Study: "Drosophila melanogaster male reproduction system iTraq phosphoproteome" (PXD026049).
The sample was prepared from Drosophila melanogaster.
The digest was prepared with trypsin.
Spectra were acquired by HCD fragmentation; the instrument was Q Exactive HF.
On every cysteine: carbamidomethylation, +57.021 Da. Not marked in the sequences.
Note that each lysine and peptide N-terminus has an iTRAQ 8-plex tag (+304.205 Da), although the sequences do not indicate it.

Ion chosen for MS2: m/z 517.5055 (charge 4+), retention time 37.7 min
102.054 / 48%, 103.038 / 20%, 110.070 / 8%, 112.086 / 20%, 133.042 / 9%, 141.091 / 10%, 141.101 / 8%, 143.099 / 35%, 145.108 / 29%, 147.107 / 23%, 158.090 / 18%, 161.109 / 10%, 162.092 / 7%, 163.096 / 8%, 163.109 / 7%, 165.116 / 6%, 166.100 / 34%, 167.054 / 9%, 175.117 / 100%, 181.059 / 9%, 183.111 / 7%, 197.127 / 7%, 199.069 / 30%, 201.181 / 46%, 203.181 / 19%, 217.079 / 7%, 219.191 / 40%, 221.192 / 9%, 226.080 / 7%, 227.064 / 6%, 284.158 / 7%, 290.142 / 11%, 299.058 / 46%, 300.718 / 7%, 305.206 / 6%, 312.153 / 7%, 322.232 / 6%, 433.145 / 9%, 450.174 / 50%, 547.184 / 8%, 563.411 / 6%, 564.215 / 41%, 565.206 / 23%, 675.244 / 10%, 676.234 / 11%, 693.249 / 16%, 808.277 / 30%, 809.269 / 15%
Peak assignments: 175.117 [y1], 450.174 [y3], 102.054 [imm E], 564.215 [y4], 808.277 [y6], 112.086 [imm R-NH3], 158.090 [y1-NH3], 693.249 [y5], 676.234 [y5-NH3], 290.142 [y2], 675.244 [y5-H2O], 433.145 [y3-NH3], 133.042 [imm C(cam)], 547.184 [y4-NH3], 217.079 [y3-NH3 2+], 305.206 [whole tag]
Call: KLS[Phospho]ELDENCDR
Conf.: firm, 99%
Modified residues: phosphorylation on S3
Molecular formula: C68[13C]14H140N23[15N]2O32PS
Theoretical neutral mass: 2065.9965 Da
Error: -1.7 ppm
Explained intensity: 43%
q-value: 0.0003
Protein match: GH11706p (Dmel\CG14355, Q9VFM5)
Taxon: Drosophila melanogaster
Measured neutral mass: 2065.993 Da